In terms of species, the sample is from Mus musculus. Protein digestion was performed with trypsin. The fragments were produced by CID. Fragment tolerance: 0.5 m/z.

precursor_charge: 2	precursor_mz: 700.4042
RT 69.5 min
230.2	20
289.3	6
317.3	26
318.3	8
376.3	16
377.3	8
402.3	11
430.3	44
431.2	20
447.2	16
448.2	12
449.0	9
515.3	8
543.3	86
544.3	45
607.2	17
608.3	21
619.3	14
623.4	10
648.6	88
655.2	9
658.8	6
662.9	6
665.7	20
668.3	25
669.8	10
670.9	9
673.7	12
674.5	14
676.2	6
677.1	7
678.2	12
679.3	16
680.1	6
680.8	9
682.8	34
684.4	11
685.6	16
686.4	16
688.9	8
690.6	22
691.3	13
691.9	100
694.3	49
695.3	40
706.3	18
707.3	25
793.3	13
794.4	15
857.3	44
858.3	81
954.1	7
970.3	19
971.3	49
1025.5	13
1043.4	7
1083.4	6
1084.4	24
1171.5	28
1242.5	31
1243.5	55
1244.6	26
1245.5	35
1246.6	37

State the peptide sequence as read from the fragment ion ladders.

The 2+ precursor ion, m/z 700.4042, has neutral mass 1398.794 Da.

The y series is read from the C-terminus and starts from water plus a proton (19.018):
y1 376.3: +357.3 = K(+229.16)
y2 447.2: +70.9 = A
y3 607.2: +160.0 = C(+57.02)
y4 694.3: +87.1 = S
y5 857.3: +163.0 = Y
y6 970.3: +113.0 = L/I
y7 1083.4: +113.1 = L/I
Step from the final y ion to the whole peptide (MH+): 316.4 = S with the terminal +229.16

In the b series, reading runs from the N-terminus and begins at a proton (1.007):
b1 317.3: +316.3 = S with the terminal +229.16
b2 430.3: +113.0 = L/I
b3 543.3: +113.0 = L/I
b4 706.3: +163.0 = Y
b5 793.3: +87.0 = S
From the end of the b ladder to the whole peptide (MH+, less water): 588.5 = a gap, left open

The peptide in the match is (tmt)-SLLYSC(cam)AK(tmt), at 1398.795 Da by calculation. The ladders do not distinguish L from I.

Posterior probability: 0.99
Assignments: y1 (376.3) | y2 (447.2) | y3 (607.2) | y4 (694.3) | y5 (857.3) | y6 (970.3) | y7 (1083.4) | b1 (317.3) | b2 (430.3) | b3 (543.3) | b4 (706.3) | b5 (793.3) | y4-H2O (676.2) | y4-NH3 (677.1) | a1 (289.3) | a2 (402.3) | a3 (515.3) | p-H2O++ (691.3)